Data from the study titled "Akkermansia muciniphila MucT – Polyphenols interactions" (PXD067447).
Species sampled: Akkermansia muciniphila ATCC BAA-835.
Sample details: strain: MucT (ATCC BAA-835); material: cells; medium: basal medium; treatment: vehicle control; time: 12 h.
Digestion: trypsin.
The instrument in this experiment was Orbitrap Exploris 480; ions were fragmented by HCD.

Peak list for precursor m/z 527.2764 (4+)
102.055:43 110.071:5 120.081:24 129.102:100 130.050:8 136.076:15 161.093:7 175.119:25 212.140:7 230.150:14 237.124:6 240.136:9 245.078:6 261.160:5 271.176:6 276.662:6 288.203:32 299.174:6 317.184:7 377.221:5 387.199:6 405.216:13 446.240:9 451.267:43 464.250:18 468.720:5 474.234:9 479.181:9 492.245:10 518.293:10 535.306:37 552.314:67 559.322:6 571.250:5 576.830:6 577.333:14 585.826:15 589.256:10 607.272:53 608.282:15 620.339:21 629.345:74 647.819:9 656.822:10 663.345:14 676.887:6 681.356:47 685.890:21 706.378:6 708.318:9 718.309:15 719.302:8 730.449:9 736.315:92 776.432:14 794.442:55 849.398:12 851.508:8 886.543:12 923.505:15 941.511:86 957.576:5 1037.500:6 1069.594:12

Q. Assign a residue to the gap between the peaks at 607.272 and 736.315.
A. gap=129.043; residue=glutamate (E); residue mass=129.043

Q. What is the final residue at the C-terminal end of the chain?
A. That is arginine (R).

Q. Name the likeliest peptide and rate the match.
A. KEFSDELSTKFLETYLR (secure)

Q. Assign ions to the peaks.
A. 175.119 y(1) +R | 288.203 y(2) +L | 451.267 y(3) +Y | 552.314 y(4) +T | 276.662 y(4)²⁺ | 681.356 y(5) +E | 794.442 y(6) +L | 941.511 y(7) +F | 535.306 y(8)²⁺ +K | 585.826 y(9)²⁺ +T | 629.345 y(10)²⁺ +S | 685.890 y(11)²⁺ +L | 405.216 b(3) +KEF | 492.245 b(4) +S | 607.272 b(5) +D | 736.315 b(6) +E | 849.398 b(7) +L | 468.720 b(8)²⁺ +S | 656.822 b(11)²⁺ +TKF | 271.176 y(2)-NH3 | 663.345 y(5)-H2O | 776.432 y(6)-H2O | 923.505 y(7)-H2O | 576.830 y(9)-H2O²⁺ | 620.339 y(10)-H2O²⁺ | 676.887 y(11)-H2O²⁺ | 240.136 b(2)-H2O | 387.199 b(3)-H2O | 474.234 b(4)-H2O | 589.256 b(5)-H2O | 718.309 b(6)-H2O | 647.819 b(11)-H2O²⁺ | 230.150 a(2) | 377.221 a(3) | 464.250 a(4) | 708.318 a(6) | 245.078 internal DE | 261.160 internal FL | 299.174 internal STK-H2O | 317.184 internal STK | 102.055 Imm-E | 120.081 Imm-F | 136.076 Imm-Y